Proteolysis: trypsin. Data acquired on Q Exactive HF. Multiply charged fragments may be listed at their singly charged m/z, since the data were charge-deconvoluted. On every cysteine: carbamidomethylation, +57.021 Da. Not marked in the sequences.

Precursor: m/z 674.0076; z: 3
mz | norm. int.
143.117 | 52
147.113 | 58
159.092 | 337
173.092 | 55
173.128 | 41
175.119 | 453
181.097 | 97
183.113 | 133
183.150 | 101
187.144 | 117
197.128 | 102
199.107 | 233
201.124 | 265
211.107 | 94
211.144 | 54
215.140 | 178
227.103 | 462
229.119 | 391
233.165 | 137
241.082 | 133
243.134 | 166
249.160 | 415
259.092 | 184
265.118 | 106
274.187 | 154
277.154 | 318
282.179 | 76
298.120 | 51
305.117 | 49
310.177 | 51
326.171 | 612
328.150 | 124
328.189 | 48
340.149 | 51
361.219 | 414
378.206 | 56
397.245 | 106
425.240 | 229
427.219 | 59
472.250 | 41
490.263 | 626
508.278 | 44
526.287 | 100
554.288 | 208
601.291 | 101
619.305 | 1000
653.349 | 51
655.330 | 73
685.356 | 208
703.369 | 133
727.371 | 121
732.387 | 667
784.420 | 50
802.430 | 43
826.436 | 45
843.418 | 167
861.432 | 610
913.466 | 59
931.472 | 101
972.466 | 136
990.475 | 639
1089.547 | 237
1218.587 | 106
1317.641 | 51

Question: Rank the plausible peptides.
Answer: IYTPEVVEVEELEESVR
How sure: 0.99
Competing matches: none

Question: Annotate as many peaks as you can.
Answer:
| m/z | ion |
|---|---|
| 175.119 | y(1) |
| 181.097 | int(TP-H2O) |
| 199.107 | int(TP) |
| 201.124 | int(EV-CO) |
| 211.107 | int(EV-H2O) |
| 215.140 | int(EL-CO) |
| 227.103 | int(PE) |
| 229.119 | int(EV) |
| 241.082 | int(EE-H2O) |
| 243.134 | int(EL) |
| 249.160 | a(2) |
| 259.092 | int(EE) |
| 265.118 | int(YT) |
| 274.187 | y(2) |
| 277.154 | b(2) |
| 310.177 | int(EVV-H2O) |
| 326.171 | int(PEV) |
| 328.150 | int(TPE) |
| 328.189 | int(EVV) |
| 361.219 | y(3) |
| 378.206 | b(3) |
| 425.240 | int(PEVV) |
| 427.219 | int(TPEV) |
| 472.250 | y(4)-H2O |
| 490.263 | y(4) |
| 601.291 | y(5)-H2O |
| 619.305 | y(5) |
| 653.349 | int(PEVVEV) |
| 685.356 | b(6)-H2O |
| 703.369 | b(6) |
| 732.387 | y(6) |
| 784.420 | b(7)-H2O |
| 802.430 | b(7) |
| 843.418 | y(7)-H2O |
| 861.432 | y(7) |
| 913.466 | b(8)-H2O |
| 931.472 | b(8) |
| 972.466 | y(8)-H2O |
| 990.475 | y(8) |
| 1089.547 | y(9) |
| 1218.587 | y(10) |
| 1317.641 | y(11) |

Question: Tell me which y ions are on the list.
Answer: y1, y2, y3, y4, y5, y6, y7, y8, y9, y10 and y11.

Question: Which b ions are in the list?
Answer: b2, b3, b6, b7 and b8.

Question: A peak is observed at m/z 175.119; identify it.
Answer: Ion: y(1). m/z: 175.119. Corresponds to the last residue (R), charge 1+.